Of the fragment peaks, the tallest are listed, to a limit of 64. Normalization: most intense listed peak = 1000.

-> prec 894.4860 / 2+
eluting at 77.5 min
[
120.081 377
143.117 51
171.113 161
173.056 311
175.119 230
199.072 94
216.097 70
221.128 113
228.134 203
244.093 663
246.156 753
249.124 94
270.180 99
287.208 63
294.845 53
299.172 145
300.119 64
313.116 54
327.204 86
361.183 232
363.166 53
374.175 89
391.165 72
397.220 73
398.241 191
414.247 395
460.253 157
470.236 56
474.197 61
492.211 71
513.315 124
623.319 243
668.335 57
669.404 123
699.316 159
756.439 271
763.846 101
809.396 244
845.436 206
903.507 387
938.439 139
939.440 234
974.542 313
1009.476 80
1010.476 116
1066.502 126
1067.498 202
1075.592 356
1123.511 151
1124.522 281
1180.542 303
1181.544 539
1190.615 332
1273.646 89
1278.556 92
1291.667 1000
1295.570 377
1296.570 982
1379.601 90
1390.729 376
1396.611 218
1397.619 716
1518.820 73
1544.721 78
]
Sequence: VAVQVTDTAFSGVVPAAR (almost certain)
Mods: none; Elemental formula: C79H130N22O25; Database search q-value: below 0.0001; From protein: TFIIS N-terminal domain-containing protein (TGME49_269710, S8EY76); Position in protein: 116-133; Stretches of unproven order: V1-A2, G12-V13, P15-A16
Ions assigned: y1 = 175.119, y2 = 246.156, y4 = 414.247, y5 = 513.315, y7 = 669.404, y8 = 756.439, y9 = 903.507, y10 = 974.542, y11 = 1075.592, y12 = 1190.615, y13 = 1291.667, y14 = 1390.729, b2 = 171.113, b3 = 270.180, b4 = 398.241, y4-NH3 = 397.220, y13-H2O = 1273.646, a2 = 143.117, int(VQ) = 228.134, int(AVQ) = 299.172, int(VQV) = 327.204, int(AFSG) = 363.166, imm F = 120.081

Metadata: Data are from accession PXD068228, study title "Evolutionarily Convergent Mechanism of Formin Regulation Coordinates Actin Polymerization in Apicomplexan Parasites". The sample analysed here came from Toxoplasma gondii ME49. Recorded for this sample: strain: ME49; extract: in-gel tryptic digest. enzyme=trypsin. Tandem mass spectra were obtained on Orbitrap Eclipse.